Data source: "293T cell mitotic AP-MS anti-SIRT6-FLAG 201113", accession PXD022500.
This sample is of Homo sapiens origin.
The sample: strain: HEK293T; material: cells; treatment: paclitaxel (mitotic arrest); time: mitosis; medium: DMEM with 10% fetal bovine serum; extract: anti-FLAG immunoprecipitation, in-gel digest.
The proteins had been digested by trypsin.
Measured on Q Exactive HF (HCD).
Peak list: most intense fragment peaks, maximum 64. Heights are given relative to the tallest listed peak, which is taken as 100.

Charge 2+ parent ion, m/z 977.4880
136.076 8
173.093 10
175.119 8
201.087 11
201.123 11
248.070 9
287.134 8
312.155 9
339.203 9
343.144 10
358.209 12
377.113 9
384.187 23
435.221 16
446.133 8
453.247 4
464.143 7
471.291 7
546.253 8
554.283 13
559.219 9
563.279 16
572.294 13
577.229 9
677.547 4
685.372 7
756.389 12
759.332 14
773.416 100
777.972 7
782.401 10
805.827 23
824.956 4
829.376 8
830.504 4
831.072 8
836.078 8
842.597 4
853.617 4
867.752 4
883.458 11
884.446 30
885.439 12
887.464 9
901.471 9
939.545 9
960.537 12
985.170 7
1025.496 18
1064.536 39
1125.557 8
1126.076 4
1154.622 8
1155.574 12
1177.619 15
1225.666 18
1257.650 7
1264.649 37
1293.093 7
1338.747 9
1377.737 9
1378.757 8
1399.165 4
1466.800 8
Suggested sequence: LSC(+57.02)SELSLYQPLQNSSK 99%
Formula: C83H136N22O30S | Error: +5.2 ppm | Explained intensity: 52% | Protein match: Tyrosine-protein phosphatase non-receptor type 13 (PTPN13, Q12923) | Position in protein: 935-951 | Species: Homo sapiens | Observed mass: 1952.961 Da | Order not fixed by the main ion series: L1-S2, C3-E5, P11-L12, N14-K17
Ions assigned:
136.076 8 Y immonium
173.093 10 none
175.119 8 none
201.087 11 none
201.123 11 b2+
248.070 9 internal-SC(+57.02)
287.134 8 none
312.155 9 none
339.203 9 internal-QPL
343.144 10 b3-H2O+
358.209 12 none
377.113 9 internal-C(+57.02)SE
384.187 23 none
435.221 16 y4+
446.133 8 none
453.247 4 internal-PLQN
464.143 7 internal-SC(+57.02)SE
471.291 7 none
546.253 8 y5-NH3+
554.283 13 none
559.219 9 b5-H2O+
563.279 16 y5+
572.294 13 none
577.229 9 b5+
677.547 4 none
685.372 7 none
756.389 12 y7-NH3+
759.332 14 b7-H2O+
773.416 100 y7+
777.972 7 none
782.401 10 none
805.827 23 none
824.956 4 none
829.376 8 none
830.504 4 none
831.072 8 none
836.078 8 none
842.597 4 none
853.617 4 none
867.752 4 none
883.458 11 y8-H2O+
884.446 30 y8-NH3+
885.439 12 none
887.464 9 none
901.471 9 y8+
939.545 9 none
960.537 12 none
985.170 7 none
1025.496 18 none
1064.536 39 y9+
1125.557 8 none
1126.076 4 none
1154.622 8 none
1155.574 12 none
1177.619 15 y10+
1225.666 18 none
1257.650 7 none
1264.649 37 y11+
1293.093 7 none
1338.747 9 none
1377.737 9 y12+
1378.757 8 none
1399.165 4 none
1466.800 8 none